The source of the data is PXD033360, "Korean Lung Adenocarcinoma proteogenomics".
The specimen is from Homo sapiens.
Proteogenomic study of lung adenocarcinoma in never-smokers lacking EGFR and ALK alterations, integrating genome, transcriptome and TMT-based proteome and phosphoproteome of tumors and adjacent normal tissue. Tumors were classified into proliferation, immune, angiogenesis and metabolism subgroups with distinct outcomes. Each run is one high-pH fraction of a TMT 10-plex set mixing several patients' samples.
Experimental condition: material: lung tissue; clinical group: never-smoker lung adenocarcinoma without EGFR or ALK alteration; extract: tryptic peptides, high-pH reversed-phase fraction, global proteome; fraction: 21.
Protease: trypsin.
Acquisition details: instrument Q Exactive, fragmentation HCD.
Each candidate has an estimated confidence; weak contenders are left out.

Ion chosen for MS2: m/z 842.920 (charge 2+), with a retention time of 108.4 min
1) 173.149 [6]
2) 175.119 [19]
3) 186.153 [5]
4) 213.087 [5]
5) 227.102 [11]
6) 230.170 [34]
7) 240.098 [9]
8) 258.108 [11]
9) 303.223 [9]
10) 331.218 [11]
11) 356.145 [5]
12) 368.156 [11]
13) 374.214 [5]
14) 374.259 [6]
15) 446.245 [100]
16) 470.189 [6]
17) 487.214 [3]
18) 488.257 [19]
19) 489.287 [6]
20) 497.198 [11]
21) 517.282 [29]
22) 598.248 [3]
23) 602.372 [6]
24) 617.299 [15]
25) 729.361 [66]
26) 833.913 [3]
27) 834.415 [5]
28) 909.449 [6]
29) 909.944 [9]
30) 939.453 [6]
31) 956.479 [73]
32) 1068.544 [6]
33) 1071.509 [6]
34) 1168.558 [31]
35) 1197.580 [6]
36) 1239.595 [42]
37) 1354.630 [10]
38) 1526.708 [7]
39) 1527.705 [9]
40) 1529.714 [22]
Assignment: (tmt)-TDAPDLPEENQAR
Estimated probability: 0.98
PTMs: a TMT 6/10/11-plex tag on the N-terminus
Taxon: Homo sapiens
Precursor neutral mass: 1683.825 Da
Peak labels: y1 at 175.119; internal PD at 213.087; internal PE at 227.102; tag ion at 230.170; a1 at 303.223; b1 at 331.218; internal PEE at 356.145; y3 at 374.214; b2 at 446.245; internal PEEN at 470.189; y4 at 488.257; a3 at 489.287; b3 at 517.282; internal PEENQ at 598.248; y5 at 617.299; b5 at 729.361; p-18(2+) at 833.913; p-18(2+) 13C at 834.415; y8-17 at 939.453; y8 at 956.479; b8 at 1068.544; y9 at 1071.509; y10 at 1168.558; b9 at 1197.580; y11 at 1239.595; y12 at 1354.630